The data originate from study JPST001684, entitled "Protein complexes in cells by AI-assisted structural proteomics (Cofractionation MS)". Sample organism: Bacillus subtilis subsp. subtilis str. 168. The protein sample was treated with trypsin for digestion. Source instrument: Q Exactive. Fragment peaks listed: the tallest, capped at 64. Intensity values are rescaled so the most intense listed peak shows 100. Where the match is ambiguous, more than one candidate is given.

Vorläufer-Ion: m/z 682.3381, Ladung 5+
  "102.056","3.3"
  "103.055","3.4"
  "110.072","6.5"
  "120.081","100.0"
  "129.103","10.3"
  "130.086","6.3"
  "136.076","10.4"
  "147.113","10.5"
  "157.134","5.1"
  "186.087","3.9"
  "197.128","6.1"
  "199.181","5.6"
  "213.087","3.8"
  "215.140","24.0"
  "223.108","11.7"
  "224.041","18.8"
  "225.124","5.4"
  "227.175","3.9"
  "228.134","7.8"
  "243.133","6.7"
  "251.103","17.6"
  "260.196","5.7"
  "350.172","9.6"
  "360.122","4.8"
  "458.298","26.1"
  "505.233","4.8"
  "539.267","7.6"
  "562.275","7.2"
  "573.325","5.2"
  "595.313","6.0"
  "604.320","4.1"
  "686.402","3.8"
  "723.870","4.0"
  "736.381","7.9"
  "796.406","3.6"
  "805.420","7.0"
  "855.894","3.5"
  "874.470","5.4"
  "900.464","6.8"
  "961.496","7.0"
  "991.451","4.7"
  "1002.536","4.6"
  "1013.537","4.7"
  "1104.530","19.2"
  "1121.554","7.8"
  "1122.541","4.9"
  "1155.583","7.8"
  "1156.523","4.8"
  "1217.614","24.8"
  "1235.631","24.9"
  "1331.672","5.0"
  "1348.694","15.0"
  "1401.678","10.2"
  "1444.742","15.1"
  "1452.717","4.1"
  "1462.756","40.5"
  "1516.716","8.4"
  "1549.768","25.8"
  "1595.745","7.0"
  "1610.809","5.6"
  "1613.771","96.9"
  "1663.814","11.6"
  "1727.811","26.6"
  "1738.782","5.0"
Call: EIEADKHDAIILNFANPDM(+15.99)VGHSGMVEPTIK (very high)
PTMs: oxidation on M19 | Calculated monoisotopic mass: 3406.6537 Da | Share of listed intensity explained: 79% | Cleavages seen: 18 of 30 | Protein's organism: Bacillus subtilis | Neutral mass: 3406.654 Da
Assignments: a1 at 102.056; imm H at 110.072; imm F at 120.081; y1-18 at 129.103; y1-17 at 130.086; y1 at 147.113; int(AN) at 186.087; int(II-28) at 199.181; int(PD) at 213.087; a2 at 215.140; b2-18 at 225.124; int(II) at 227.175; int(LN) at 228.134; b2 at 243.133; y2 at 260.196; int(PDM(+15.99)) at 360.122; y4 at 458.298; b9(2+) at 505.233; y6 at 686.402; b14-18(2+) at 796.406; b14(2+) at 805.420; y16-17(2+) at 855.894; y8 at 874.470; y9 at 961.496; b9-18 at 991.451; b10-18 at 1104.530; b10 at 1122.541; y11 at 1155.583; b11-18 at 1217.614; b11 at 1235.631; b12-17 at 1331.672; b12 at 1348.694; y13 at 1401.678; b13-18 at 1444.742; y14-64 at 1452.717; b13 at 1462.756; y14 at 1516.716; y15-64 at 1549.768; y15-18 at 1595.745; y15 at 1613.771; b15-17 at 1663.814; y16 at 1727.811